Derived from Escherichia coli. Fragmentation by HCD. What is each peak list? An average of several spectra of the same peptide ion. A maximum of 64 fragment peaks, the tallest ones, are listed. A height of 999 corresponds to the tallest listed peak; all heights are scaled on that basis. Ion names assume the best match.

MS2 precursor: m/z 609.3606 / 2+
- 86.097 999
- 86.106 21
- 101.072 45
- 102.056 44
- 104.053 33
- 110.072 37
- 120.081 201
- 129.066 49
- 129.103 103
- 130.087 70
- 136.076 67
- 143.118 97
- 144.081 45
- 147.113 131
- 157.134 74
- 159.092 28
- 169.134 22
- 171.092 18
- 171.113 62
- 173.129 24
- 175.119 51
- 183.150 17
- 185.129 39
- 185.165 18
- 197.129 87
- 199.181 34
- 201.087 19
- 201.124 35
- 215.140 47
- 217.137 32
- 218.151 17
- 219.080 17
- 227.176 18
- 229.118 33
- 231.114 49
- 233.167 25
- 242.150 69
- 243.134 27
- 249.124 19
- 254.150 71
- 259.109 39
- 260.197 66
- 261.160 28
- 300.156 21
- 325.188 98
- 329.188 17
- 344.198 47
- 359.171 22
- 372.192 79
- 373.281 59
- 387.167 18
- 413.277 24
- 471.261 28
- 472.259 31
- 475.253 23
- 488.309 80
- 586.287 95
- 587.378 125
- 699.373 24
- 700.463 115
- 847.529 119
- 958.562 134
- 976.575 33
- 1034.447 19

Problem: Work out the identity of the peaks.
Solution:
| m/z | ion |
|---|---|
| 86.097 | Imm-L/I |
| 101.072 | a2 |
| 120.081 | Imm-F |
| 129.066 | b2 |
| 129.103 | y1-H2O |
| 130.087 | y1-NH3 |
| 143.118 | internal GL-CO |
| 147.113 | y1 |
| 171.113 | internal GL |
| 199.181 | internal LI-CO |
| 201.124 | internal DL-CO |
| 215.140 | internal LT[+27.9949]-CO |
| 227.176 | internal LI |
| 229.118 | internal DL |
| 233.167 | internal FL-CO |
| 242.150 | b3 |
| 243.134 | internal LT[+27.9949] |
| 260.197 | y2 |
| 261.160 | internal FL |
| 300.156 | internal GLT[+27.9949] |
| 373.281 | y3 |
| 475.253 | internal FLVD |
| 488.309 | y4 |
| 587.378 | y5 |
| 700.463 | y6 |
| 847.529 | y7 |
| 976.575 | y8 |

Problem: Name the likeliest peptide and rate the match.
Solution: AGLT[+27.9949]FLVDLIK
Posterior probability: 99%